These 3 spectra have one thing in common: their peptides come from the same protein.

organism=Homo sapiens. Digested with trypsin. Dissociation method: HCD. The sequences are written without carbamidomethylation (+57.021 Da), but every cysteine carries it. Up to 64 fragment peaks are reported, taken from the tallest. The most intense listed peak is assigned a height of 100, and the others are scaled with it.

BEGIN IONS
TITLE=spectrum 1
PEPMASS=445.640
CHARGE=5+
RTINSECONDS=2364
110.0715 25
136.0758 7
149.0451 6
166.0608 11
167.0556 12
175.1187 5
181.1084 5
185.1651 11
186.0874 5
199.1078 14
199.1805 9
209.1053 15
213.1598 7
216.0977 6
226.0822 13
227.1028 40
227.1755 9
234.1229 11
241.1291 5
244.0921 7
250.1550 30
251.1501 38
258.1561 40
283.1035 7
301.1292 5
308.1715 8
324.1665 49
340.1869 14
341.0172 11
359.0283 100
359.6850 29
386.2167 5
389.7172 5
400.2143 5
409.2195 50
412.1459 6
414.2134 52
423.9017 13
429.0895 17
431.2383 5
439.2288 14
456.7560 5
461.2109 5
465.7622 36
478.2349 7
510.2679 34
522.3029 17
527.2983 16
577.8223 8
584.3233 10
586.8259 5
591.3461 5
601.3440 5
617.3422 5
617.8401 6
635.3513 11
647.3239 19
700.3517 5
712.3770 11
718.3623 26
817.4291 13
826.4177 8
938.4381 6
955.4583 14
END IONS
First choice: IHYIGQNEPELLVAHAYTR (good)
Identified fragments: 110.0715 is immonium H | 136.0758 is immonium Y | 175.1187 is y1 | 181.1084 is internal AH-CO | 185.1651 is internal LV-CO | 186.0874 is internal GQ | 199.1078 is internal EP-CO | 199.1805 is internal LL-CO | 209.1053 is internal AH | 213.1598 is internal LV | 216.0977 is internal NE-CO | 226.0822 is internal NE-H2O | 227.1028 is internal EP | 227.1755 is internal LL | 244.0921 is internal NE | 251.1501 is b2 | 258.1561 is y2-H2O | 301.1292 is internal HY | 308.1715 is internal VAH | 324.1665 is y5^2 | 340.1869 is internal PEL | 359.6850 is y6^2 | 386.2167 is a3 | 400.2143 is y7-H2O^2 | 409.2195 is y7^2 | 414.2134 is b3 | 423.9017 is y11^3 | 439.2288 is y3 | 456.7560 is y8-H2O^2 | 465.7622 is y8^2 | 478.2349 is b8^2 | 510.2679 is y4 | 522.3029 is y9^2 | 527.2983 is b4 | 577.8223 is y10-H2O^2 | 584.3233 is b5 | 586.8259 is y10^2 | 635.3513 is y11^2 | 647.3239 is y5 | 700.3517 is y6-H2O | 712.3770 is b6 | 718.3623 is y6 | 817.4291 is y7 | 826.4177 is b7 | 938.4381 is b8-NH3 | 955.4583 is b8

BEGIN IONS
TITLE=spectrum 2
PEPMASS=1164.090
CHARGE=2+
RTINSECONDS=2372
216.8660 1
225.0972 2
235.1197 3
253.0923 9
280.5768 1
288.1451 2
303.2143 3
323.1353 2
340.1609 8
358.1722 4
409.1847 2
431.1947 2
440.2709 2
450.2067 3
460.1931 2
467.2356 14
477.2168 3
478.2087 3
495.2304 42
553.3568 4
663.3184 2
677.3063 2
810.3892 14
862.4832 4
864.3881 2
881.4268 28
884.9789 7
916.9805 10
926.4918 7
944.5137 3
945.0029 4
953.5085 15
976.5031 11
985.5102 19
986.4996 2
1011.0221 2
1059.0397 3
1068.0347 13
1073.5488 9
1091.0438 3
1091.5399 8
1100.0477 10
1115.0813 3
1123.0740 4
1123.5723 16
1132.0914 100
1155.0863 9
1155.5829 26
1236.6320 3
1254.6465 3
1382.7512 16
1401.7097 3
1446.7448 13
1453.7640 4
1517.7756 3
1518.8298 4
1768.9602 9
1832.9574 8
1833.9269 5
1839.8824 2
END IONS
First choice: NKDHPAFAPLYFPM[+15.9949]ELHRK (firm)
Identified fragments: 225.0972 is internal DH-CO | 235.1197 is internal HP | 253.0923 is internal DH | 303.2143 is y2 | 340.1609 is b3-H2O | 358.1722 is b3 | 440.2709 is y3 | 467.2356 is a4 | 477.2168 is b4-H2O | 478.2087 is b4-NH3 | 495.2304 is b4 | 553.3568 is y4 | 663.3184 is b6 | 810.3892 is b7 | 864.3881 is b8-NH3 | 881.4268 is b8 | 884.9789 is y15-CH4SO^2 | 916.9805 is y15^2 | 926.4918 is y7 | 953.5085 is y16-CH4SO^2 | 976.5031 is y16-H2O^2 | 985.5102 is y16^2 | 1073.5488 is y8 | 1091.0438 is b18^2 | 1091.5399 is b18^2 iso1 | 1132.0914 is p-CH4SO^2 | 1155.0863 is p-H2O^2 | 1155.5829 is p-NH3^2 | 1236.6320 is y9 | 1254.6465 is b11 | 1382.7512 is y11-CH4SO | 1401.7097 is b12 | 1446.7448 is y11 | 1517.7756 is y12 | 1768.9602 is y15-CH4SO | 1832.9574 is y15

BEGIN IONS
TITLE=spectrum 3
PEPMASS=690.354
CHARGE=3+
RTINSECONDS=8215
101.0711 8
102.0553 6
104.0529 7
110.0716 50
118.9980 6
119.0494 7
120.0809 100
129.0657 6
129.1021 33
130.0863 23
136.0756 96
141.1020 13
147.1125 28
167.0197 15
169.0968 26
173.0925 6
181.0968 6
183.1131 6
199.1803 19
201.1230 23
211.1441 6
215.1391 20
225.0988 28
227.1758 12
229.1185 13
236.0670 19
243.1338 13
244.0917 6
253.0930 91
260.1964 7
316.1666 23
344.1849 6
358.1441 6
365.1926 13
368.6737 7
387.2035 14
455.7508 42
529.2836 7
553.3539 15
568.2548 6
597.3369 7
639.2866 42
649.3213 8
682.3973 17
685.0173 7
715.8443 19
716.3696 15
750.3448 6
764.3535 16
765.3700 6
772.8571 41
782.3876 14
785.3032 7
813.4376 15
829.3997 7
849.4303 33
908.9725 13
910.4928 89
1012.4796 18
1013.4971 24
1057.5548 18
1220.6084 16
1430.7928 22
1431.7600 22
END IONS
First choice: DHPAFAPLYFPMELHRK (firm)
Identified fragments: 102.0553 is immonium E | 104.0529 is immonium M | 110.0716 is immonium H | 120.0809 is immonium F | 129.1021 is y1-H2O | 130.0863 is y1-NH3 | 136.0756 is immonium Y | 141.1020 is internal PA-CO | 147.1125 is y1 | 169.0968 is internal PA | 211.1441 is internal PL | 215.1391 is internal EL-CO | 225.0988 is a2 | 243.1338 is internal EL | 253.0930 is b2 | 316.1666 is internal PAF | 358.1441 is internal PME | 368.6737 is b7^2 | 387.2035 is internal PAFA | 455.7508 is y7^2 | 529.2836 is y8^2 | 553.3539 is y4 | 568.2548 is b5 | 597.3369 is internal PAFAPL | 639.2866 is b6 | 682.3973 is y5 | 813.4376 is y6 | 849.4303 is b8 | 908.9725 is y15^2 | 910.4928 is y7 | 1012.4796 is b9 | 1057.5548 is y8 | 1220.6084 is y9

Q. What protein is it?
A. Heme oxygenase 2 (HMOX2, P30519).

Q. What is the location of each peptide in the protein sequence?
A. NKDHPAFAPLYFPMELHRK (88-106), DHPAFAPLYFPMELHRK (90-106), IHYIGQNEPELLVAHAYTR (138-156).

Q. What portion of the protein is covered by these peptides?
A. 38 of 316 residues covered (12%).